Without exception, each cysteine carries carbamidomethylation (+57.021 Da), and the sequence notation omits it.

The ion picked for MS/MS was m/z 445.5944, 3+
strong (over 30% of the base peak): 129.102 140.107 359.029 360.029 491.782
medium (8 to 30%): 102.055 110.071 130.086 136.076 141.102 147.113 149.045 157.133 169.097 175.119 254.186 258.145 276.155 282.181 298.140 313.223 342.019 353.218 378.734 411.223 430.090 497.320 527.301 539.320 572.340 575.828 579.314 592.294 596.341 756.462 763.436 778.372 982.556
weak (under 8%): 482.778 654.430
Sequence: K(prop)PAPEK(prop)KPAEK (0.70) or (prop)-KPAPEK(prop)KPAEK (0.20)
The site of the modification is ambiguous.
Matched peaks (first sequence): 102.06 = Imm-E, 129.10 = y1-H2O, 130.09 = y1-NH3, 147.11 = y1, 157.13 = a1, 254.19 = a2, 258.15 = y2-H2O, 276.16 = y2, 282.18 = b2, 298.14 = APE internal, 353.22 = b3, 378.73 = y6++, 411.22 = PEK(prop) internal, 482.78 = y8-H2O++, 491.78 = y8++, 527.30 = y9++, 539.32 = PEK(prop)K internal, 572.34 = y5, 575.83 = y10++, 579.31 = b5, 756.46 = y6, 763.44 = b6, 982.56 = y8

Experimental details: Species listed for the study: Escherichia coli and Homo sapiens. The sample: strain: A549; material: cells; treatment: 4% formaldehyde fixation; dose: 1 mM labeling reagent; time: 30 min labeling; medium: Ham's F-12K with 10% FBS. The digesting enzyme was trypsin. Tandem mass spectra were obtained on Orbitrap Eclipse by means of HCD fragmentation.